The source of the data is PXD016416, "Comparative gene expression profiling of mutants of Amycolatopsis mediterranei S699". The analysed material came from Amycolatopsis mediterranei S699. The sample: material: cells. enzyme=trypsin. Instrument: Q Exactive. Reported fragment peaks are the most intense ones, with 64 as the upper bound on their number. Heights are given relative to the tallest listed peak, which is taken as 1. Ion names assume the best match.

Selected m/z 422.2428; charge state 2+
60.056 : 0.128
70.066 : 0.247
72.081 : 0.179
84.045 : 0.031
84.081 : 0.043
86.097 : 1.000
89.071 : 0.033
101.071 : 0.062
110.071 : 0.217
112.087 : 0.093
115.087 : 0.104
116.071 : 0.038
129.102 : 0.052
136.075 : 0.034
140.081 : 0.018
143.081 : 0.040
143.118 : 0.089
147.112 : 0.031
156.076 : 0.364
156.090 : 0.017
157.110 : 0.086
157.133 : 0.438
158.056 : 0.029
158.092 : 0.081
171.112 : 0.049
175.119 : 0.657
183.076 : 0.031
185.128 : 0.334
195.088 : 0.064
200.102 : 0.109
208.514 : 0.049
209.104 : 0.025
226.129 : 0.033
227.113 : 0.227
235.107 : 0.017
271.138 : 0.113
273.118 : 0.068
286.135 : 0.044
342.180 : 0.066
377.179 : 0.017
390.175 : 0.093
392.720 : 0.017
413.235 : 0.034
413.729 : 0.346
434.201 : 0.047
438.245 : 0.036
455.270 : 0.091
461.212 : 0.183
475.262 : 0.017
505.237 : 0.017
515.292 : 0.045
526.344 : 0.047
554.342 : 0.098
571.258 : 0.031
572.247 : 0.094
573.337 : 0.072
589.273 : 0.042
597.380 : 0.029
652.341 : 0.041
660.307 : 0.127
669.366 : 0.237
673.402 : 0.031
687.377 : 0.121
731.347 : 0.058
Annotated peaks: immonium L/I = 86.097; y1 = 175.119; AL-CO internal = 157.133; parent-NH3 2+ = 413.729; AL internal = 185.128; b6 = 669.366; immonium V = 72.081; y6 = 687.377; b5 = 554.342; immonium R-NH3 = 112.087; b4 = 455.270; y1-H2O = 157.110; y1-NH3 = 158.092; y5 = 573.337; y2-NH3 = 273.118; a5 = 526.344; b6-NH3 = 652.341; b4-NH3 = 438.245; parent-H2O 2+ = 413.235
ID: RNALVDR - near certain, 99%
Modifications: none; Formula: C34H62N14O11; Precursor error: -1.4 ppm; Matched intensity: 56%; From protein: 3-amino-5-hydroxybenzoate synthase (rifK, O52552); Observed mass: 842.471 Da; Order not shown by the fragments: A3-L4